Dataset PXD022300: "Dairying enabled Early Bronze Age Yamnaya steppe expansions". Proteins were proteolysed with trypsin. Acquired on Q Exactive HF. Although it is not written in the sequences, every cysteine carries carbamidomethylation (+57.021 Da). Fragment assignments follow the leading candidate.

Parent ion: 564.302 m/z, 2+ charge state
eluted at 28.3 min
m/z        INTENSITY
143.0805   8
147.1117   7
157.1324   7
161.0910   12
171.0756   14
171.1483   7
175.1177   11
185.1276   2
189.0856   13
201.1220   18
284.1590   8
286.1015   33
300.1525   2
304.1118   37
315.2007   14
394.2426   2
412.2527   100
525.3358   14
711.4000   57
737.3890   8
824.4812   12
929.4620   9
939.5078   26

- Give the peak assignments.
  147.1117 = y1 +K | 315.2007 = y3 +PA | 412.2527 = y4 +P | 525.3358 = y5 +L | 711.4000 = y7 +GE | 824.4812 = y8 +L | 939.5078 = y9 +D | 189.0856 = b2 +ST | 304.1118 = b3 +D | 201.1220 = y2-17 | 394.2426 = y4-18 | 171.0756 = b2-18 | 286.1015 = b3-18 | 161.0910 = a2 | 300.1525 = int LGE

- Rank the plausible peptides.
  STDLGELPPAK - secure

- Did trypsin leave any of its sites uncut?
  Zero.

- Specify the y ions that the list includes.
  y1, y3, y4, y5, y7, y8 and y9.

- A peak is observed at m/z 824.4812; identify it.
  The ion y8 gives the peak at m/z 824.4812; it corresponds to the last 8 residues (LGELPPAK), charge 1+.